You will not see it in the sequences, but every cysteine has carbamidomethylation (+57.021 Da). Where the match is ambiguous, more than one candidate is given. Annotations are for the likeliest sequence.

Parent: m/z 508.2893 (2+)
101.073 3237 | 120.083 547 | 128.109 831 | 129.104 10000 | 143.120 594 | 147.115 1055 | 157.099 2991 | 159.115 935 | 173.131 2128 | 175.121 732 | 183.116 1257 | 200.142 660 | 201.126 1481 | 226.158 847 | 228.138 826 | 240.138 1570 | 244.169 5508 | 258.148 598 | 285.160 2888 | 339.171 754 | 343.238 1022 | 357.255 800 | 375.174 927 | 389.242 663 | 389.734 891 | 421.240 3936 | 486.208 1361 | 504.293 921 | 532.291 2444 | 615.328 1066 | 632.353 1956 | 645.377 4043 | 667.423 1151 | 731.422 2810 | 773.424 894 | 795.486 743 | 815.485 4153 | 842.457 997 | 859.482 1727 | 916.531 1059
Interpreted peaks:
| m/z | ion |
|---|---|
| 101.073 | Q immonium |
| 129.104 | a2 |
| 147.115 | y1 |
| 157.099 | b2 |
| 200.142 | VQ-CO internal |
| 226.158 | y2-H2O |
| 228.138 | VQ internal |
| 244.169 | y2 |
| 285.160 | b3 |
| 357.255 | y3 |
| 375.174 | VQM[Oxidation] internal |
| 504.293 | y4 |
| 615.328 | y5-NH3 |
| 632.353 | y5 |
| 667.423 | y6-CH4SO |
| 731.422 | y6 |
| 795.486 | y7-CH4SO |
| 842.457 | y7-NH3 |
| 859.482 | y7 |
Candidate: GVQVQM[Oxidation]IPK (confidence 0.99)
Mods: oxidation on M6
Calculated monoisotopic mass: 1014.5532 Da
Mass error: +10.7 ppm
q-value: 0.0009
Species: Brochothrix thermosphacta
Neutral mass: 1014.564 Da

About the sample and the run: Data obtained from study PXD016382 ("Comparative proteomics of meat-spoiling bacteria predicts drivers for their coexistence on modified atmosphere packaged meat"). The sample: material: bacterial cells; medium: meat simulation medium; time: exponential growth phase. Digest: trypsin. Spectra were acquired by HCD fragmentation; the instrument was Q Exactive HF-X.